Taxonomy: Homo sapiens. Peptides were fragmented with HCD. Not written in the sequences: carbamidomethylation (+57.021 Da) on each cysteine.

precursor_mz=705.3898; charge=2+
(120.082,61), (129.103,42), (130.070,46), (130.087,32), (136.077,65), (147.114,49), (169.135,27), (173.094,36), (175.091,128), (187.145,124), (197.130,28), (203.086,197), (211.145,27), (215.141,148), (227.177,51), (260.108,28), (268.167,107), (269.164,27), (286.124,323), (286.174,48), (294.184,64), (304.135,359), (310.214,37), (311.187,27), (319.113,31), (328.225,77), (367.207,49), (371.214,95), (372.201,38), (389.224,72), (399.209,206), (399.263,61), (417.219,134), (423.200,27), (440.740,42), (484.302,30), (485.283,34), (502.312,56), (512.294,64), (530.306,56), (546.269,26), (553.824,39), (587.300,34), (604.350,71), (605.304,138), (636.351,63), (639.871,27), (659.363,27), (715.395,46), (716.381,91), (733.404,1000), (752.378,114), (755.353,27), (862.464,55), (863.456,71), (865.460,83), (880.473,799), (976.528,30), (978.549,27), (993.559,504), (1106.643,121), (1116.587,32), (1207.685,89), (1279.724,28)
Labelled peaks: 120.08 [F immonium], 129.10 [y1-H2O], 130.09 [y1-NH3], 147.11 [y1], 173.09 [internal AT], 175.09 [a2], 187.15 [internal TL-CO], 197.13 [internal TL-H2O], 203.09 [b2], 215.14 [internal TL], 227.18 [internal LL], 286.12 [b3-H2O], 294.18 [y2], 304.14 [b3], 310.21 [internal TLL-H2O], 311.19 [internal PGR], 328.23 [internal TLL], 367.21 [y6++], 389.22 [a4], 399.21 [b4-H2O], 399.26 [internal ATLL], 417.22 [b4], 440.74 [y7++], 502.31 [a5], 512.29 [b5-H2O], 530.31 [b5], 553.82 [y9++], 587.30 [internal PGREF], 604.35 [y10++], 636.35 [y5], 639.87 [y11++], 659.36 [b6-H2O], 715.40 [y6-H2O], 716.38 [y6-NH3], 733.40 [y6], 862.46 [y7-H2O], 880.47 [y7], 976.53 [y8-NH3], 993.56 [y8], 1106.64 [y9], 1116.59 [b10], 1207.69 [y10]
Interpretation: MATLLFPGREFK [0.99]
PTMs: none
Formula: C66H104N16O16S
Calculated monoisotopic mass: 1408.7537 Da
Matched intensity: 83%
Cleavages seen: 9 of 11
Precursor neutral mass: 1408.765 Da
Order not fixed by the main ion series: G8-E10